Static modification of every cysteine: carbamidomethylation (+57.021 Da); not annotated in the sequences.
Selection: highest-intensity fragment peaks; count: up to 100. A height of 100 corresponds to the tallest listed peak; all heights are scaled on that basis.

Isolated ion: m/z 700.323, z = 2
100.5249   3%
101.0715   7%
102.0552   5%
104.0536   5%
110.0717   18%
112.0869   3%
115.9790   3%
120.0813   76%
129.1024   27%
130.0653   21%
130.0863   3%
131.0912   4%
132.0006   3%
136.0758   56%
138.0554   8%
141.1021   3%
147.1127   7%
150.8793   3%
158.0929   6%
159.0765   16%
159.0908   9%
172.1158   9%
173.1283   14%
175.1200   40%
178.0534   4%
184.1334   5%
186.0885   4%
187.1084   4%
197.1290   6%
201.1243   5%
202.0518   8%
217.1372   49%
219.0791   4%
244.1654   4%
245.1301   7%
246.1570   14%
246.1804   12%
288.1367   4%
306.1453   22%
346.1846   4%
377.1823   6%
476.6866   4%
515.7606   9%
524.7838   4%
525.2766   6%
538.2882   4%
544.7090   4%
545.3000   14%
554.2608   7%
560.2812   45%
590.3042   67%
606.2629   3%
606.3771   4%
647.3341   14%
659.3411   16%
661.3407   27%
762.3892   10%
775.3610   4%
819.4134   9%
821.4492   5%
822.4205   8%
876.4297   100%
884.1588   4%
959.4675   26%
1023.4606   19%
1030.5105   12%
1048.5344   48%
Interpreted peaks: y1+ at 175.12 | y3+ at 346.18 | y5+ at 590.30 | y6+ at 661.34 | y7+ at 762.39 | y8+ at 819.41 | y9+ at 876.43 | y10+ at 1023.46 | b2+ at 159.08 | b3+ at 306.15 | b4+ at 377.18 | y1-NH3+ at 158.09 | y10-CH4SO+ at 959.47 | y11-CH4SO+ at 1030.51 | b3-H2O+ at 288.14 | int AM[Oxidation] at 219.08 | int PF at 245.13 | Imm-M at 104.05 | Imm-R-NH3 at 112.09 | Imm-F at 120.08
Best candidate: TGFAM[Oxidation]GGTAPFGNR, probability 99%
Chemical formula: C60H90N18O19S | Intensity explained: 47% | Bond coverage: 10 of 13 | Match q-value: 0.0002 | Organism: Trypanosoma brucei | Order not fixed by the main ion series: T1-G2, P10-F11, G12-N13

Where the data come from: Source species: Trypanosoma brucei. Recorded for this sample: material: cells; time: bloodstream form. Digestion was done with trypsin. Measurements were performed with Q Exactive as the instrument. Fragment peaks have been charge-reduced to 1+ wherever their charge could be determined.